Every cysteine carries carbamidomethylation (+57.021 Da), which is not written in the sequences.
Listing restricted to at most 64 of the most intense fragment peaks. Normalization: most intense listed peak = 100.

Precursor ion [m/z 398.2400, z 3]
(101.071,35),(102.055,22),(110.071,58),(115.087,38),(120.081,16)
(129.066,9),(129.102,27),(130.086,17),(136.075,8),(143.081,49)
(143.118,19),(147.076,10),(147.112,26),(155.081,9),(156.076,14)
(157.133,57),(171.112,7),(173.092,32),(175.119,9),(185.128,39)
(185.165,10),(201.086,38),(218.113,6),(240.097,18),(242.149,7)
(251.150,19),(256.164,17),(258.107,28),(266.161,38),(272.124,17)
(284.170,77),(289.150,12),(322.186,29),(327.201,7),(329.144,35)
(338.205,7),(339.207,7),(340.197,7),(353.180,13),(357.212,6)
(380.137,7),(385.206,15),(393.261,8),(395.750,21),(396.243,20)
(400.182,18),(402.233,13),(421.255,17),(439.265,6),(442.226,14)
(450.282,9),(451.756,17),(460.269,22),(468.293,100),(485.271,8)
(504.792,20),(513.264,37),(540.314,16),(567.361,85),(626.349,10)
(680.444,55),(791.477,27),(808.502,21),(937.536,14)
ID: IAAEQLVALHK
Reliability: 0.99
Precursor mass error: +0.5 ppm; Matched intensity: 86%; Bonds covered: 9 of 10; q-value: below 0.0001; Neutral mass: 1191.698 Da; Order not fixed by the main ion series: A8-L9
Fragment matches: immonium Q 101.071, immonium E 102.055, immonium H 110.071, int(AA-28) 115.087, y1-18 129.102, y1-17 130.086, int(AA) 143.081, int(VA-28) 143.118, y1 147.112, a2 157.133, int(VA) 171.112, int(AE-28) 173.092, b2 185.128, int(AE) 201.086, int(EQ-18) 240.097, int(QL) 242.149, int(LH) 251.150, b3 256.164, int(EQ) 258.107, y2-18 266.161, int(AAE) 272.124, y2 284.170, int(ALH) 322.186, int(AEQ) 329.144, a4 357.212, b4 385.206, y7-17^2+ 396.243, int(AAEQ) 400.182, int(VALH) 421.255, int(AEQL) 442.226, y4-18 450.282, y8-18^2+ 460.269, y4 468.293, a5 485.271, y9^2+ 504.792, b5 513.264, y10^2+ 540.314, y5 567.361, b6 626.349, y6 680.444, y7-17 791.477, y7 808.502, y8 937.536

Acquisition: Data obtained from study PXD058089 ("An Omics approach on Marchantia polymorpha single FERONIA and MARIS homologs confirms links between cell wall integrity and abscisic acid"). The sample was sourced from Marchantia polymorpha. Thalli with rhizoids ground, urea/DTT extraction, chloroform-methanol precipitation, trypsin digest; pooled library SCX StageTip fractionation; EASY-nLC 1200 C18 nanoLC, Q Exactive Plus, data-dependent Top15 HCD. Sample conditions: run type: fraction series; material: thallus with rhizoids; pooled conditions: Tak-1, Tak-2, Mpfer-1, Mpmri-1; extract: strong cation exchange fractionation; fraction: SCX fraction 8. Proteins were cut into peptides with trypsin. Which instrument and fragmentation? Q Exactive Plus and HCD.